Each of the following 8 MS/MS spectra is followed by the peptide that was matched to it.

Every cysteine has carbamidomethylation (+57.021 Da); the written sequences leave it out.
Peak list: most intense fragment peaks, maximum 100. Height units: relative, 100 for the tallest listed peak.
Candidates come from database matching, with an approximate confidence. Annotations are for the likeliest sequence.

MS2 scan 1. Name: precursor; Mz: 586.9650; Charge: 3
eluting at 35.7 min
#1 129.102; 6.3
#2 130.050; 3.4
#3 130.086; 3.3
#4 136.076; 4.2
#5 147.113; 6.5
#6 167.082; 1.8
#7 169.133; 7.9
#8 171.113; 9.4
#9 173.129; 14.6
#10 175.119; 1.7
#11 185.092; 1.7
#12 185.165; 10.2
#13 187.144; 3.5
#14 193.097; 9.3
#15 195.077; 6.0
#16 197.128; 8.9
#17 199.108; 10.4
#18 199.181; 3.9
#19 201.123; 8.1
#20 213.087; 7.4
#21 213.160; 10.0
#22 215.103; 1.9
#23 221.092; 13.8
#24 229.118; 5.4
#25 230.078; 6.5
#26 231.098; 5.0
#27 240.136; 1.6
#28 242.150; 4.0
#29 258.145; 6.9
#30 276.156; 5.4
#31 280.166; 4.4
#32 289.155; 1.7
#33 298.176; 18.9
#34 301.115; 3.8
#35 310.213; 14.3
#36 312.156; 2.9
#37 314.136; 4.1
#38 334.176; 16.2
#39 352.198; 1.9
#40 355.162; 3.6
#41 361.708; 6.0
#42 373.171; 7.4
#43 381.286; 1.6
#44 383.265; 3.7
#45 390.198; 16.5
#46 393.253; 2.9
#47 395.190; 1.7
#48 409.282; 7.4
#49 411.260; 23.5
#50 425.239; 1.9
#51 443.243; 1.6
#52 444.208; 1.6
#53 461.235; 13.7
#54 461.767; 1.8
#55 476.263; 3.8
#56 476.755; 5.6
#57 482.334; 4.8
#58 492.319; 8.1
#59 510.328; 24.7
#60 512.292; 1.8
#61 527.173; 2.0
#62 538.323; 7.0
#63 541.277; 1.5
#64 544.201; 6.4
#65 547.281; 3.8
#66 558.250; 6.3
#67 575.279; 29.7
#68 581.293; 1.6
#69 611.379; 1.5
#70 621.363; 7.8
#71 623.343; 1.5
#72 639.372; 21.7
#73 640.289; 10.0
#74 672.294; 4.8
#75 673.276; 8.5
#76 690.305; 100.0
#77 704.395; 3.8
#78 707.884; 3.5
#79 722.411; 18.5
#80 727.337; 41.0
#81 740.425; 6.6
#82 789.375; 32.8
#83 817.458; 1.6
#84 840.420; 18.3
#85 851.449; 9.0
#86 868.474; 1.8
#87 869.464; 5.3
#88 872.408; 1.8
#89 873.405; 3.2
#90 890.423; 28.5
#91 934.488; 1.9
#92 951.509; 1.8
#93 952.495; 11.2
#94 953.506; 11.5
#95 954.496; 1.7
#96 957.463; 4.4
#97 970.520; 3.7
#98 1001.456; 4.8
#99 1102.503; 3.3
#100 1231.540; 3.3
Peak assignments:
y6 690.305
y7 789.375
y5 575.279
y8 890.423
b5 510.328
b4 411.260
b6 639.372
b3 298.176
b7-H2O 722.411
y3 390.198
TV-CO internal 173.129
PVL internal 310.213
y4 461.235
b9-H2O iso1 953.506
b9-H2O 952.495
b2 199.108
VL-CO internal 185.165
VL internal 213.160
a2 171.113
b8-H2O 851.449
PV internal 197.128
y6-NH3 673.276
b5-H2O 492.319
TV internal 201.123
PV-CO internal 169.133
b6-H2O 621.363
y3-NH3 373.171
PVLV internal 409.282
ET-H2O internal 213.087
PVLVE internal 538.323
y2-H2O 258.145
b7 740.425
y1 147.113
DN internal 230.078
y1-H2O 129.102
y5-NH3 558.250
VE internal 229.118
y2 276.156
b8 869.464
ET internal 231.098
a5 482.334
y6-H2O 672.294
y9-H2O 1001.456
b3-H2O 280.166
DNA internal 301.115
a4 383.265
y10-H2O 1102.503
y11-H2O 1231.540
y1-NH3 130.086
b4-H2O 393.253
VD internal 215.103
y8-H2O 872.408
y7++ 395.190
precursor-NH3+++ 581.293
y4-NH3 444.208
a6 611.379
Likeliest peptide: TPVLVETQ[+0.9840]TVDNANEK
Match confidence: 0.98
Other candidates: none
Precursor mass error: +2.8 ppm
Explained intensity: 74%
Order taken from the database: T1-P2

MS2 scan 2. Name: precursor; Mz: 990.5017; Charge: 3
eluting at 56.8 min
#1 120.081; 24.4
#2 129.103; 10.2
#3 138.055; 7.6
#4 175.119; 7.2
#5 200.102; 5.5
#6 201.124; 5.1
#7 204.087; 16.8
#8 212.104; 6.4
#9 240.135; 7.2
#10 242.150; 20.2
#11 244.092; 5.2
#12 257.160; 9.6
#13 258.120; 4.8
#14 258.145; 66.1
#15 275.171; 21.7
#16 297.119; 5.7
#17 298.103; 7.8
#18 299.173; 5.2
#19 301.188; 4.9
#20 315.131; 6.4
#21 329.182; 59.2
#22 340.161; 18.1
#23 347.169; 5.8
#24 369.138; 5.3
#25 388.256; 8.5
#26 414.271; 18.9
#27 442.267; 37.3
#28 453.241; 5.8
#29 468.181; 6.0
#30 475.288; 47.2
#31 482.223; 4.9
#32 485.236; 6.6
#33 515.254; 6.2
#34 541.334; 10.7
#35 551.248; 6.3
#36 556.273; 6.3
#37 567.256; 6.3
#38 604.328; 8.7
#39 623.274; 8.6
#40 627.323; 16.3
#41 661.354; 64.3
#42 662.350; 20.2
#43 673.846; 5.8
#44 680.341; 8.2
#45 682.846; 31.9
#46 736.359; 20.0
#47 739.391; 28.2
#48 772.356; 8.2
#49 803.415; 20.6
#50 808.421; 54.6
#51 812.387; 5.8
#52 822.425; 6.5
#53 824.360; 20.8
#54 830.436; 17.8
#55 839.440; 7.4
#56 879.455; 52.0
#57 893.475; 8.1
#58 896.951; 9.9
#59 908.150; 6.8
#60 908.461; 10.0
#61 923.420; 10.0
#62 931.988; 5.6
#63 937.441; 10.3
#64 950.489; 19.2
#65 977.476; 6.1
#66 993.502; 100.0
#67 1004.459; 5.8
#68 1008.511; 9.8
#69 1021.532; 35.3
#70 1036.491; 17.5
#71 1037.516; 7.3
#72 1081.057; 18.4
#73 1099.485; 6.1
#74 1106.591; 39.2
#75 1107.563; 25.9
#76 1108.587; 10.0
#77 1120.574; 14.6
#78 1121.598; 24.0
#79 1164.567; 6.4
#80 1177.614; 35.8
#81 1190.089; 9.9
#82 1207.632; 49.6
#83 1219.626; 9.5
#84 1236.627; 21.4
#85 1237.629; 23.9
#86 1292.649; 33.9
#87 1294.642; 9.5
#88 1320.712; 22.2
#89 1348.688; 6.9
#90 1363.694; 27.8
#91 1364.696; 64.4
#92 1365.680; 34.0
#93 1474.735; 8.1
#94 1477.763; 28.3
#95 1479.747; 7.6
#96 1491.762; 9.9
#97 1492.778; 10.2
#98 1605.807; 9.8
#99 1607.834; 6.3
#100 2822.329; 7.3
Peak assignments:
y9 993.502
b3 258.145
b13 1364.696
y6 661.354
b4 329.182
y7 808.421
y8 879.455
y4 475.288
y10 1106.591
b5 442.267
y11 1177.614
y12 1292.649
b13++ 682.846
b14 1477.763
b14++ 739.391
y13 1363.694
F immonium 120.081
b11 1121.598
b12 iso1 1237.629
y2 275.171
b12 1236.627
b15++ 803.415
QL internal 242.150
a5 414.271
b21++ 1081.057
b6 541.334
y14 iso1 1492.778
y1-H2O 129.103
y14 1491.762
b10 1008.511
b15 1605.807
y2-H2O 257.160
y5 604.328
y3 388.256
y14-NH3 1474.735
b9 893.475
b3-H2O 240.135
DQLQ internal 485.236
QAD internal 315.131
SQHD internal 468.181
b13-H2O++ 673.846
QA internal 200.102
AIN internal 299.173
DQ internal 244.092
SL internal 201.124
a4 301.188
Likeliest peptide: SGLAIVSQHDLDQLQADAINAFGESLQK via the M+1 peak
Match confidence: 0.85
Other candidates: SGLAIVSQHDLDQLQ[+0.9840]ADAINAFGESLQK [0.05]
Explained intensity: 64%
Order taken from the database: S1-L3, S7-H9, Q27-K28

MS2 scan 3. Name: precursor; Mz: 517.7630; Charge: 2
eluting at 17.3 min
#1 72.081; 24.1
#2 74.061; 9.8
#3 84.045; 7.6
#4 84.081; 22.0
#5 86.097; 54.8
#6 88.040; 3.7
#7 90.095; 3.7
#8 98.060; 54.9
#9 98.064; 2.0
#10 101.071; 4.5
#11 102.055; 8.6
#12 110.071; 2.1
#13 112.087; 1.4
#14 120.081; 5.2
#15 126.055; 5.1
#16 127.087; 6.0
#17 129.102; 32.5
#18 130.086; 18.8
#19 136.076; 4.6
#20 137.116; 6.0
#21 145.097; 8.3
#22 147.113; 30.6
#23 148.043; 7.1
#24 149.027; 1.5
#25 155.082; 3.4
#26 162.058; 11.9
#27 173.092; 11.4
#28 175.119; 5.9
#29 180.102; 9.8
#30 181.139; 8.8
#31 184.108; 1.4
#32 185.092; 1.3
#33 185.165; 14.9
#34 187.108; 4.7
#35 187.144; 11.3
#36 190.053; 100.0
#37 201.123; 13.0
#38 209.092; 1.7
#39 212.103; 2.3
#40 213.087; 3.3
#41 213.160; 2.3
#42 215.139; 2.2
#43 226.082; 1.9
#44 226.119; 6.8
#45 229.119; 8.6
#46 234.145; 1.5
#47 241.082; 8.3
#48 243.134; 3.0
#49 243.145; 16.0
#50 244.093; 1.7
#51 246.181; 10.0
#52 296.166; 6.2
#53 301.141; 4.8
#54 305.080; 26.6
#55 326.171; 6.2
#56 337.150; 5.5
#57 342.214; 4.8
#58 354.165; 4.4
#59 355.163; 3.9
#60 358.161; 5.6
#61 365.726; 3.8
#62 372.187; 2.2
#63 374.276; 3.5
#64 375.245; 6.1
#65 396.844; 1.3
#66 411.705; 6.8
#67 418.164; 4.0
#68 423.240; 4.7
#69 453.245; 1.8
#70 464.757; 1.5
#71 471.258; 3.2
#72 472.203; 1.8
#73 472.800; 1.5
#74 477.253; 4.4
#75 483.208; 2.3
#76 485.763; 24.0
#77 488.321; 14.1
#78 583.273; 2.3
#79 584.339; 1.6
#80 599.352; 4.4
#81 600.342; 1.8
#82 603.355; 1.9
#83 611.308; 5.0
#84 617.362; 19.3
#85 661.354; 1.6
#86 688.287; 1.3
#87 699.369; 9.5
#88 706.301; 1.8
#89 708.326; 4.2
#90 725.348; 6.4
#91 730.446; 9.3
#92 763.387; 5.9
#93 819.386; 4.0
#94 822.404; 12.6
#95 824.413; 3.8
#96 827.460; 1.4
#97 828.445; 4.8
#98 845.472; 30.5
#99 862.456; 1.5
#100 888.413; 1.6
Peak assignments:
b1 190.053
L/I immonium 86.097
y1-H2O 129.102
y1 147.113
y7 845.472
b2 305.080
V immonium 72.081
precursor-CH4SO++ 485.763
K-NH3 immonium 84.081
y5 617.362
y1-NH3 130.086
NK internal 243.145
y4 488.321
DL-CO internal 201.123
a1 162.058
y2 246.181
y6 730.446
E immonium 102.055
DL internal 229.119
b2-CH4SO 241.082
E-H2O immonium 84.045
b6-CH4SO 725.348
DLE internal 358.161
y7-NH3 828.445
NKV internal 342.214
y7++ 423.240
y5-H2O 599.352
b3-CH4SO 354.165
b3 418.164
b7-CH4SO 824.413
y6++ 365.726
D immonium 88.040
y3 374.276
ENKV internal 471.258
LE internal 243.134
b4-CH4SO 483.208
LE-CO internal 215.139
ENK internal 372.187
EN-H2O internal 226.082
DLEN internal 472.203
EN internal 244.093
b7 888.413
y7-H2O 827.460
Likeliest peptide: [+42.0106]-M[+15.9949]DLENKVK
Match confidence: 0.99
Other candidates: none
Precursor mass error: +0.0 ppm
Explained intensity: 64%
Order taken from the database: none

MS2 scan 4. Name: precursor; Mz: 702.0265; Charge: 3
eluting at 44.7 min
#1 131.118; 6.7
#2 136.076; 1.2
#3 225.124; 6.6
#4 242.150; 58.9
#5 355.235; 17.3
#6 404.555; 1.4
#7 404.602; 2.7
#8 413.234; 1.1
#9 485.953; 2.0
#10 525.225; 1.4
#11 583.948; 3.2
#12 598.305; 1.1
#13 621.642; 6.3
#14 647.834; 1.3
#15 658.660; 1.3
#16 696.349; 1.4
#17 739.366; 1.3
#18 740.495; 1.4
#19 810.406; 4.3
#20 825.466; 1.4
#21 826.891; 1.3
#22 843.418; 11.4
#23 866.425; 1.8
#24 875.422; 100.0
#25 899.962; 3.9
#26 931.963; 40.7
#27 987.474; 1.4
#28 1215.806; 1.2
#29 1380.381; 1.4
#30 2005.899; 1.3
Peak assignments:
y16++ 875.422
b2 242.150
y17++ 931.963
b3 355.235
y16-CH4SO++ 843.418
b2-NH3 225.124
y17+++ 621.642
y8 810.406
y17-CH4SO++ 899.962
y16+++ 583.948
y16-H2O++ 866.425
y18-NH3++ 987.474
precursor-NH3+++ 696.349
y7 739.366
y15++ 826.891
b11++ 647.834
b10++ 598.305
Likeliest peptide: LQIPEEEREAVATIM[+15.9949]SGSK
Match confidence: 0.90
Other candidates: none
Precursor mass error: +2.8 ppm
Explained intensity: 91%
Order taken from the database: L1-Q2, E5-A10, T13-K19

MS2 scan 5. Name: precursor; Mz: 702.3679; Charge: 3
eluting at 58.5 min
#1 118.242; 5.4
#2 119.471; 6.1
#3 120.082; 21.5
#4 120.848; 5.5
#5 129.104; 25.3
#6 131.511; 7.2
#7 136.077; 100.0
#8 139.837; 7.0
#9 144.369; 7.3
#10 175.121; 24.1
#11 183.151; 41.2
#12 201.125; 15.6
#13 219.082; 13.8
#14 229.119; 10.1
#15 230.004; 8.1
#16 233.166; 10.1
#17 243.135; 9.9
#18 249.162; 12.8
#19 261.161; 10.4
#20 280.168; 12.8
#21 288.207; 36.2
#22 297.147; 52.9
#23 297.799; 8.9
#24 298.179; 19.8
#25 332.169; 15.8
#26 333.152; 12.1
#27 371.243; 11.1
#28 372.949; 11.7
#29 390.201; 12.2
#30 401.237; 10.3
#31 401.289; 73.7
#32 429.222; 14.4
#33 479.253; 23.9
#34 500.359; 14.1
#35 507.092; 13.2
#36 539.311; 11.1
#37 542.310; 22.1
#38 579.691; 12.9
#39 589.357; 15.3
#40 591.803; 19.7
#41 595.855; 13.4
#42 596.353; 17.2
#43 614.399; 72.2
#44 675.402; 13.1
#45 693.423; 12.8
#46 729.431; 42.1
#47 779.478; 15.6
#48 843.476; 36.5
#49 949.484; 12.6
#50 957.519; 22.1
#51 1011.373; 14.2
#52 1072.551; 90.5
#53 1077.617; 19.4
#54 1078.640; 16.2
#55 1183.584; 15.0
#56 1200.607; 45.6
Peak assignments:
Y immonium 136.077
y9 1072.551
y3 401.289
y5 614.399
y10 1200.607
y6 729.431
y7 843.476
y2 288.207
y1 175.121
y8 957.519
b3 298.179
y10-H2O++ 591.803
ISM internal 332.169
b2 201.125
y10-NH3 1183.584
PISM internal 429.222
y4 500.359
SM internal 219.082
b3-H2O 280.168
Likeliest peptide: LSPISMLYQDNNDNVILR
Match confidence: 0.99
Other candidates: none
Precursor mass error: +9.3 ppm
Explained intensity: 56%
Order taken from the database: L1-S2, I4-Y8

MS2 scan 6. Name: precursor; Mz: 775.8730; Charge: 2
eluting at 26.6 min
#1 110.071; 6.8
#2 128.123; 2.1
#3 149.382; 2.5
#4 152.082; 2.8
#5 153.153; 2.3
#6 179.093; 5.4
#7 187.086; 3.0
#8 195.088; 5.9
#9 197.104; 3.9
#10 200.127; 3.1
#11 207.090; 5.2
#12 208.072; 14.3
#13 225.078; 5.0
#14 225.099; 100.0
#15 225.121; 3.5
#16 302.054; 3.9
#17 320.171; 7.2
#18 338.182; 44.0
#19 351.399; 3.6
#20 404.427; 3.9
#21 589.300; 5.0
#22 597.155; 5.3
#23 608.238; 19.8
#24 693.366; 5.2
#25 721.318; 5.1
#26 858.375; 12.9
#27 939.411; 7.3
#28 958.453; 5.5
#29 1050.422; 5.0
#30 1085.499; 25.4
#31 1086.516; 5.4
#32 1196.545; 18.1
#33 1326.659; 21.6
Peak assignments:
b2 225.099
b3 338.182
y10 1085.499
y12 1326.659
y5 608.238
y11-NH3 1196.545
y7 858.375
b3-H2O 320.171
H immonium 110.071
b2-H2O 207.090
b7 693.366
y6 721.318
a2 197.104
Likeliest peptide: SHIQGAVHIN[+0.9840]CADK
Match confidence: 0.90
Other candidates: none
Precursor mass error: +0.5 ppm
Explained intensity: 74%
Order taken from the database: S1-H2, G5-V7, N10-K14

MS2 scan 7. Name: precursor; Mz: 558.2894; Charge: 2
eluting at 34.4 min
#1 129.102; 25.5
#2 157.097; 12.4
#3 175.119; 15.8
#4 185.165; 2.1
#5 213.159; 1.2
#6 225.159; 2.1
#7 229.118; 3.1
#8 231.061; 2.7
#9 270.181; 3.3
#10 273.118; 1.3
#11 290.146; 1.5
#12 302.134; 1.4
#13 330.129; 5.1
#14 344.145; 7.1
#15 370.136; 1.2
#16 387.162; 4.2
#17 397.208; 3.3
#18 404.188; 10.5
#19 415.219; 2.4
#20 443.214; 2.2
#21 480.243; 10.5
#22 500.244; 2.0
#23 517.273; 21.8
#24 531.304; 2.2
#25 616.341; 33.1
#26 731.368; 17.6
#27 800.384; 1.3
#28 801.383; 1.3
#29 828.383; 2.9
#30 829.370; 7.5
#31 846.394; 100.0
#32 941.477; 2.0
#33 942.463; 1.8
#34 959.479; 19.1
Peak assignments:
y7 846.394
y5 616.341
a2 129.102
y4 517.273
y8 959.479
y6 731.368
y1 175.119
b2 157.097
y8++ 480.243
y3 404.188
y7-NH3 829.370
IN[+0.9840]D internal 344.145
N[+0.9840]DV internal 330.129
y3-NH3 387.162
b3 270.181
IN[+0.9840] internal 229.118
y7-H2O 828.383
N[+0.9840]D internal 231.061
VIN[+0.9840]D internal 443.214
VI-CO internal 185.165
y8-H2O 941.477
y2 290.146
y2-NH3 273.118
VI internal 213.159
Likeliest peptide: GVIN[+0.9840]DVINDR
Match confidence: 0.99
Other candidates: none
Precursor mass error: +2.1 ppm
Explained intensity: 94%
Order taken from the database: G1-V2

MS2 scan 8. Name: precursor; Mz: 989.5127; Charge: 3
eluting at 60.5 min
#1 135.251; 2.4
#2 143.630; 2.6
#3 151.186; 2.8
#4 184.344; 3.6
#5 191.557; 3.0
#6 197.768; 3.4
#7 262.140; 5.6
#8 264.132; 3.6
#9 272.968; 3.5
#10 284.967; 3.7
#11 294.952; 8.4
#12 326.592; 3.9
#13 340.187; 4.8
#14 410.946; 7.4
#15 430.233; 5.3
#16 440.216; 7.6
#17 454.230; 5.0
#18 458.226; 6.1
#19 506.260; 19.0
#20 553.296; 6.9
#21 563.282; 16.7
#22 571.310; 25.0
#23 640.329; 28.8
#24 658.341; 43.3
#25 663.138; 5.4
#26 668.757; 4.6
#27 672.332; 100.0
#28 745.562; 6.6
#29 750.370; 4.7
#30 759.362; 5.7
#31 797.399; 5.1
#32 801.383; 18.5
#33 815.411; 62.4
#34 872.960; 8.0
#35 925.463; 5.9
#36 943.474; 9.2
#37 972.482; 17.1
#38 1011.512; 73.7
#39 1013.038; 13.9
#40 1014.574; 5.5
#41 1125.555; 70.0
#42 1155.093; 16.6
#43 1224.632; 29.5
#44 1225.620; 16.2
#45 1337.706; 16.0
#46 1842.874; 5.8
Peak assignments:
y6 672.332
y9 1011.512
y10 1125.555
b7 658.341
y11 1224.632
b7-H2O 640.329
b6 571.310
y9++ 506.260
y10++ 563.282
y22++ 1155.093
y12 1337.706
b10 943.474
b5-H2O 440.216
b6-H2O 553.296
b5 458.226
b10-H2O 925.463
y2 262.140
a5 430.233
NPLE internal 454.230
PLE internal 340.187
Likeliest peptide: ETGGLLSPSTPFGASNLLVNPLEPQNADK
Match confidence: 0.90
Other candidates: none
Precursor mass error: +4.4 ppm
Explained intensity: 68%
Order taken from the database: E1-L5, P8-T10, P11-L17, P21-E23, P24-A27, D28-K29

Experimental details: The biological source of the sample is Homo sapiens. Protease used: trypsin. Fragmentation used: HCD.